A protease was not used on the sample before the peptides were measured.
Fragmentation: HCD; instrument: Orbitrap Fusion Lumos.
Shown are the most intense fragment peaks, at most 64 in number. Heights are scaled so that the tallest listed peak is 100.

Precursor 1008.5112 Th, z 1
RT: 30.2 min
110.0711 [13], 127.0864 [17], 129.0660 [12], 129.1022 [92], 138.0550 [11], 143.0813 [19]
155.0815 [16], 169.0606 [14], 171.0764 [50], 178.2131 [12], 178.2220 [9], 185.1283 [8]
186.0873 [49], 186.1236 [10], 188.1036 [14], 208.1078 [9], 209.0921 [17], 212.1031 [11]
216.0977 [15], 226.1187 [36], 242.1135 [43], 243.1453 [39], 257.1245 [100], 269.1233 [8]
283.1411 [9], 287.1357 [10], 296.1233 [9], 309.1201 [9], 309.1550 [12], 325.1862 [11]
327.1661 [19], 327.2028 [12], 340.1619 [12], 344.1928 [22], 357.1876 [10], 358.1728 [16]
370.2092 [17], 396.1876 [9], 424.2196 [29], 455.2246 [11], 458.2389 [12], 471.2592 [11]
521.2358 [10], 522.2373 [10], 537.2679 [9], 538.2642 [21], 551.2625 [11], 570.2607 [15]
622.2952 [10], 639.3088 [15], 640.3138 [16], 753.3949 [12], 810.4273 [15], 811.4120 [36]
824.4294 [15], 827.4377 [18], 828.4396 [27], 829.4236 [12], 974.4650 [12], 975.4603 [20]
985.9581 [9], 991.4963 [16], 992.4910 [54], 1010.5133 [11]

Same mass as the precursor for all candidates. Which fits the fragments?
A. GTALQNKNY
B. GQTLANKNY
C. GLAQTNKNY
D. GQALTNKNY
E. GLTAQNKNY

The peptide is GQALTNKNY (D).

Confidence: 99%
Peaks accounted for:
y(2): 296.12
y(3): 424.22
y(4): 538.26
y(5): 639.31
b(2): 186.09
b(3): 257.12
b(4): 370.21
b(5): 471.26
b(8): 827.44
y(4)-NH3: 521.24
int(TNK): 344.19
int(NKN): 357.19
int(TNKN): 458.24